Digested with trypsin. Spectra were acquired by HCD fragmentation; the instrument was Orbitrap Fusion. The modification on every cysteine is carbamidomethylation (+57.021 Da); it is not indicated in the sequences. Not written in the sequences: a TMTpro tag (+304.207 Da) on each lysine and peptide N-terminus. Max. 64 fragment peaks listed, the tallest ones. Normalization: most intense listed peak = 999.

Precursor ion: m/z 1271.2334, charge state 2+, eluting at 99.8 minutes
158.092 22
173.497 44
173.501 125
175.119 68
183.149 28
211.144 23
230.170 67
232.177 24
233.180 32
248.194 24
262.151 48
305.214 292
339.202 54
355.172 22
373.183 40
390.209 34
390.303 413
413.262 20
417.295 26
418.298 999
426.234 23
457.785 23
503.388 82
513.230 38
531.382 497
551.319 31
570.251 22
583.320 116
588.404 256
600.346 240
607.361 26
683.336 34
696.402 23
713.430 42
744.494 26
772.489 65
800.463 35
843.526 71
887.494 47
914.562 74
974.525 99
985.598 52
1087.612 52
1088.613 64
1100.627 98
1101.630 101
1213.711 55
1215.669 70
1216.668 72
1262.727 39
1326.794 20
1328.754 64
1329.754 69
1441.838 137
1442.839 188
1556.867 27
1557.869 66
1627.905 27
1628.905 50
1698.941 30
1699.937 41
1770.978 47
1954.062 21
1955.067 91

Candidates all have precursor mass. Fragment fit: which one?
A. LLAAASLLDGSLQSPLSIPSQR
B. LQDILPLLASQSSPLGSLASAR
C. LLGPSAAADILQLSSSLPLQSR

LLGPSAAADILQLSSSLPLQSR (C).

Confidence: 0.99
Peak annotations: 175.119 -> y1, 262.151 -> y2, 390.209 -> y3, 600.346 -> y5, 713.430 -> y6, 800.463 -> y7, 887.494 -> y8, 974.525 -> y9, 1087.612 -> y10, 1215.669 -> y11, 1328.754 -> y12, 1441.838 -> y13, 1556.867 -> y14, 1627.905 -> y15, 1698.941 -> y16, 1954.062 -> y19, 418.298 -> b1, 531.382 -> b2, 588.404 -> b3, 772.489 -> b5, 843.526 -> b6, 914.562 -> b7, 985.598 -> b8, 1100.627 -> b9, 1213.711 -> b10, 1326.794 -> b11, 158.092 -> y1-NH3, 373.183 -> y3-NH3, 583.320 -> y5-NH3, 696.402 -> y6-NH3, 390.303 -> a1, 503.388 -> a2, 744.494 -> a5, 1262.727 -> precursor-NH3++, 183.149 -> internal LP-CO, 211.144 -> internal LP, 339.202 -> internal PLQ, 426.234 -> internal PLQS, 513.230 -> internal PSAAAD, 305.214 -> whole tag, 1088.613 -> y10 13C, 1101.630 -> b9 13C, 1216.668 -> y11 13C, 1329.754 -> y12 13C, 1442.839 -> y13 13C, 1628.905 -> y15 13C, 1699.937 -> y16 13C